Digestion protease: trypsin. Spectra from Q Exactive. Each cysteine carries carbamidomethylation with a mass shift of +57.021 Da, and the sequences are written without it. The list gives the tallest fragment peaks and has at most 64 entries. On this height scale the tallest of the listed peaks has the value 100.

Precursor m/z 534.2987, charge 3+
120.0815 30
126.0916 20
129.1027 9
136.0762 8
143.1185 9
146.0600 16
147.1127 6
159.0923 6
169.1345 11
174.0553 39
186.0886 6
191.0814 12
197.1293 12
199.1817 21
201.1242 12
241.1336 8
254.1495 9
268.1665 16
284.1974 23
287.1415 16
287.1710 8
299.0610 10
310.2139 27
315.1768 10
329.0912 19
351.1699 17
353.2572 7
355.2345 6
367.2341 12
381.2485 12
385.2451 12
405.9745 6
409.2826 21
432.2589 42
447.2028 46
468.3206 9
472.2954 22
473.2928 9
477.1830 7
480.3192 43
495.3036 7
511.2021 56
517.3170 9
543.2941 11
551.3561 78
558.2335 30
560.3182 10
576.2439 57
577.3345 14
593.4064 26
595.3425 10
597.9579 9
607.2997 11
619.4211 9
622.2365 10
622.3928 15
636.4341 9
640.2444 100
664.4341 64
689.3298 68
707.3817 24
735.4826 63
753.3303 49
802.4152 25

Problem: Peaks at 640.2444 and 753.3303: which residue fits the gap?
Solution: With a residue mass of 113.0841, leucine or isoleucine (L/I) matches the gap of 113.0859.

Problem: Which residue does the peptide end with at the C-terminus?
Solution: That is lysine (K).

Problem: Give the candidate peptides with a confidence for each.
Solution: APVLVALALIECGM(ox)K
Probability correct: 99%

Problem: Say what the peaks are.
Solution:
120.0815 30 n/a
126.0916 20 n/a
129.1027 9 y1-H2O
136.0762 8 n/a
143.1185 9 n/a
146.0600 16 n/a
147.1127 6 y1
159.0923 6 n/a
169.1345 11 n/a
174.0553 39 n/a
186.0886 6 n/a
191.0814 12 n/a
197.1293 12 n/a
199.1817 21 n/a
201.1242 12 n/a
241.1336 8 n/a
254.1495 9 n/a
268.1665 16 b3
284.1974 23 int LVA
287.1415 16 n/a
287.1710 8 y3-CH4SO
299.0610 10 n/a
310.2139 27 int PVL
315.1768 10 n/a
329.0912 19 n/a
351.1699 17 y3
353.2572 7 a4
355.2345 6 int VALA
367.2341 12 n/a
381.2485 12 b4
385.2451 12 n/a
405.9745 6 n/a
409.2826 21 int PVLV
432.2589 42 n/a
447.2028 46 y4-CH4SO
468.3206 9 n/a
472.2954 22 n/a
473.2928 9 n/a
477.1830 7 n/a
480.3192 43 b5
495.3036 7 n/a
511.2021 56 y4
517.3170 9 n/a
543.2941 11 n/a
551.3561 78 b6
558.2335 30 n/a
560.3182 10 n/a
576.2439 57 y5-CH4SO
577.3345 14 n/a
593.4064 26 int PVLVAL
595.3425 10 n/a
597.9579 9 n/a
607.2997 11 n/a
619.4211 9 n/a
622.2365 10 y5-H2O
622.3928 15 n/a
636.4341 9 n/a
640.2444 100 y5
664.4341 64 b7
689.3298 68 y6-CH4SO
707.3817 24 n/a
735.4826 63 b8
753.3303 49 y6
802.4152 25 y7-CH4SO

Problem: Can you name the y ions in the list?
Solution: y1, y3, y4, y5 and y6.